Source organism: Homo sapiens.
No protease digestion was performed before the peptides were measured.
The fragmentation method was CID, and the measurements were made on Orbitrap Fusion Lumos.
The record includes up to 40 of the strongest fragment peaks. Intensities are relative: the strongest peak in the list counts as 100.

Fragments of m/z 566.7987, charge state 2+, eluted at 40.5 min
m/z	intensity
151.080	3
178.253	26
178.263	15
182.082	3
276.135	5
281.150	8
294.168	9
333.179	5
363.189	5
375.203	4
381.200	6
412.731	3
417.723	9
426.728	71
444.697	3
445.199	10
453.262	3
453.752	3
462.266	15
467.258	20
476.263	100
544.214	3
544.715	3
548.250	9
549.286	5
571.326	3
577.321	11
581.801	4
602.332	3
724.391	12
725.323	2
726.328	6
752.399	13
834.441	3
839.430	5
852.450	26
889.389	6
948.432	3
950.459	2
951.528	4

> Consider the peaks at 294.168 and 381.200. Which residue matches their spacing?
The spacing of 87.032 matches serine (S), whose residue mass is 87.032.

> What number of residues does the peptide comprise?
Residue count: 9.

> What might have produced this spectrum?
RHSPVFQVY
ID confidence: confident, 99%

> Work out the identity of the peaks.
y1+ 182.08; internal-FQ 276.14; y2+ 281.15; b2+ 294.17; b3-H2O+ 363.19; internal-VFQ 375.20; b3+ 381.20; b7-H2O++ 417.72; b7++ 426.73; b8-H2O++ 467.26; b8++ 476.26; internal-PVFQV 571.33; b5+ 577.32; b6+ 724.39; y6+ 752.40; b7-H2O+ 834.44; y7+ 839.43; b7+ 852.45

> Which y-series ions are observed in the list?
y1, y2, y6 and y7.

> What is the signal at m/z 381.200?
m/z 381.200 corresponds to b3+, i.e. the first 3 residues (RHS), charge 1+.